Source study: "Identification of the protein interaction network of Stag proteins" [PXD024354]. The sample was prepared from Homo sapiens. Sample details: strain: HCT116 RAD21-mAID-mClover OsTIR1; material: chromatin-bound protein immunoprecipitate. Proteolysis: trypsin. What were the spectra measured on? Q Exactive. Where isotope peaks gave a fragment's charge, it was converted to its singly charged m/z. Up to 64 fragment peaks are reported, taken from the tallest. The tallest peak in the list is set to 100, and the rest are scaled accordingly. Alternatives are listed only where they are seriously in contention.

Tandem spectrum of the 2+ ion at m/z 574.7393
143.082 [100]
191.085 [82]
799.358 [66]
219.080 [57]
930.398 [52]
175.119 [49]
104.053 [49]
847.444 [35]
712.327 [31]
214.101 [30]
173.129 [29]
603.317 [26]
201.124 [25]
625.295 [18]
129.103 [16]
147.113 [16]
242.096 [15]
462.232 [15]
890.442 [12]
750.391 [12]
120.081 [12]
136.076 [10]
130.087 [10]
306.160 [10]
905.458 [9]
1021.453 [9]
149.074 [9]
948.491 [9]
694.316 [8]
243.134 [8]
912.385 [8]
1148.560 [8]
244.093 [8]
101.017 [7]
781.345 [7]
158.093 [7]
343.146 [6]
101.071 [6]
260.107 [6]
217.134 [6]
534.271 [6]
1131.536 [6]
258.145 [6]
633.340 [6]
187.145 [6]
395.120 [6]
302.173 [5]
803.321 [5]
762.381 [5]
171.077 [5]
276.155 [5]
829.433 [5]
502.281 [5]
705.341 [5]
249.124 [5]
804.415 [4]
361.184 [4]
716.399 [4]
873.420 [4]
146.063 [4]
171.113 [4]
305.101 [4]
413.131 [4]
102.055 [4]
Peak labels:
y1	175.119
y3	361.184
y4	462.232
y5	625.295
y6	712.327
y7	799.358
y8	930.398
b2	219.080
y1-NH3	158.093
y6-H2O	694.316
y7-H2O	781.345
y8-H2O	912.385
a2	191.085
M immonium	104.053
Y immonium	136.076
Proposed sequence: SMMSSYTADR
Posterior probability: 99%
Formula: C45H73N13O18S2
Error: +0.2 ppm
Share of listed intensity explained: 46%
Bonds covered: 7 of 9
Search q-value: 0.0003
Precursor neutral mass: 1147.464 Da
Stretches of unproven order: S1-M2, A8-D9